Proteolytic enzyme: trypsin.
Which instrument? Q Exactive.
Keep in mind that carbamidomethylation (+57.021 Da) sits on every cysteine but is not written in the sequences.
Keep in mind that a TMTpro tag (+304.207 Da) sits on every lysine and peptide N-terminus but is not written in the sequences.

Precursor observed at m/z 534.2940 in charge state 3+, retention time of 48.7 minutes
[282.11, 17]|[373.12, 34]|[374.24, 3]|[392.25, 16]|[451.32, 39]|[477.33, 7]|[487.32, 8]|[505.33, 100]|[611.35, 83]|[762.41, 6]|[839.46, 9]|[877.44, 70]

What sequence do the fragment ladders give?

The precursor has m/z 534.2940 and charge 3+, which gives a neutral mass of 1599.860 Da.

The y series is read from the C-terminus and starts from water plus a proton (19.018):
y1 451.32: +432.30 = K(+304.21)
y2 611.35: +160.03 = C(+57.02)
y4 839.46: +228.11 = a gap, perhaps D + L/I, or E + V, or M + P
Beyond the last y ion, up to the whole peptide (MH+): 761.41 = an open gap

b ions in order from the N-terminus, measured from a proton (1.007):
b1 392.25: +391.24 = S with the terminal +304.21
b2 505.33: +113.08 = L/I
b4 762.41: +257.08 = a gap, perhaps C(+57.02) + P
b5 877.44: +115.03 = D
Spacing between the final b ion and MH+ minus water: 705.42 = an open gap

Across the two ladders, b 877.44 to the complement of y 611.35: 113.08 = L/I

Result: SL(257.08 Da)DLCK, incomplete where a mass is shown. Leu and Ile weigh the same, so both are written L.

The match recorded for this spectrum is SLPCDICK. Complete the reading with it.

- PC[Carbamidomethyl]: calculated 257.083, observed 257.08
Calculated mass 1599.861 Da; observed 1599.860 Da.

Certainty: 0.99
Assignments:
ion	m/z
y1	451.32
y2	611.35
y4	839.46
b1	392.25
b2	505.33
b4	762.41
b5	877.44
b2-H2O	487.32
a2	477.33
internal-PCD	373.12